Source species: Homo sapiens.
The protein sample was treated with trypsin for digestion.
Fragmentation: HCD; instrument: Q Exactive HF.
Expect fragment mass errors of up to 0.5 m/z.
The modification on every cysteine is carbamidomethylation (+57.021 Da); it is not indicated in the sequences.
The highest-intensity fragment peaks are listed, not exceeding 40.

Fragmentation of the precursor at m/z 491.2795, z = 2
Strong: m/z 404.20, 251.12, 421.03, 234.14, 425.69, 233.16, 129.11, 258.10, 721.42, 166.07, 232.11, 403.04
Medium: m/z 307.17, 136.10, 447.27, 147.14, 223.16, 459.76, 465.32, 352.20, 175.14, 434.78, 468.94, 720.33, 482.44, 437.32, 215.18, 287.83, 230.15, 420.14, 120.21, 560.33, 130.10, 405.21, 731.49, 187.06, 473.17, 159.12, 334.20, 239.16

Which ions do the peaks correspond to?
- y1-H2O, 129.11
- y1, 147.14
- a2, 223.16
- b2-H2O, 233.16
- b2, 251.12
- y2, 307.17
- b3-H2O, 334.20
- b3, 352.20
- y3, 404.20
- y3 iso1, 405.21
- y7(2+), 434.78
- a4, 437.32
- b4-H2O, 447.27
- b4, 465.32
- p-H2O(2+), 482.44
- b5-H2O, 560.33
- y6, 731.49

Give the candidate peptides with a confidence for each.
LHTLIPCK - 0.99

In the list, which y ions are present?
y1, y2, y3, y6 and y7.

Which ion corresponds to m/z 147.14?
The signal at m/z 147.14 is annotated y1: the last residue (K), charge 1+.

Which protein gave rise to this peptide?
Mitofusin-1 (MFN1, Q8IWA4), residues 492 to 499.

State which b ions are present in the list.
b2, b3 and b4.